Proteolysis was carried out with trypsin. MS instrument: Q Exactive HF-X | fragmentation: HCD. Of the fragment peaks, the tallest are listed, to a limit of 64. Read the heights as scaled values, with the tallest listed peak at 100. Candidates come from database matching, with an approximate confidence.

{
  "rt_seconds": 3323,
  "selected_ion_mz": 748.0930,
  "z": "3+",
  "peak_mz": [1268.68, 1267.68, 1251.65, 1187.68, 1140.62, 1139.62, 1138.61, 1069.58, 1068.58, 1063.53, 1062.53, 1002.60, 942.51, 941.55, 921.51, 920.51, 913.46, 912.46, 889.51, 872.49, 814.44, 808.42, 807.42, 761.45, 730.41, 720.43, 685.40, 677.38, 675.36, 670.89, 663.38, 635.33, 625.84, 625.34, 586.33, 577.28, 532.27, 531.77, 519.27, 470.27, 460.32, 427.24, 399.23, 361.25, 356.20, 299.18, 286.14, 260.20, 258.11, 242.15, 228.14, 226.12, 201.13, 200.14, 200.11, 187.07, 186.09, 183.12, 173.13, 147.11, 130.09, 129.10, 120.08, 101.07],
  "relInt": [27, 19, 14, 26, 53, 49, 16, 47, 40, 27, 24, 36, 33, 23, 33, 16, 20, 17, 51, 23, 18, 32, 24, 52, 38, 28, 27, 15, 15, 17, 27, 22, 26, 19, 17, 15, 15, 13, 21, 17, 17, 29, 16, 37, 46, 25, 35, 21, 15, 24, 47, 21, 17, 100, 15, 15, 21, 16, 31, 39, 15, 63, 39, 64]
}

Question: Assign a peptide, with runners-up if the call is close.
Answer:
* SLKEQVEQLGQLQSDVVTLK	very strong

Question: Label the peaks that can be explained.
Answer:
ion	m/z
y1	147.11
y2	260.20
y3	361.25
y4	460.32
y7	761.45
y8	889.51
y9	1002.60
y11	1187.68
b2	201.13
b5	586.33
b6	685.40
b7	814.44
b8	942.51
b12++	677.38
y1-H2O	129.10
y1-NH3	130.09
y8-NH3	872.49
b2-H2O	183.12
a2	173.13
int. QLG	299.18
int. VEQL	470.27
immonium Q	101.07
Further peaks fit a co-eluting peptide: NLQAFLTDETLTK (2+, m/z 747.41): b2 228.14, b3 356.20, b4 427.24, y7 807.42, y8 920.51, y10 1138.61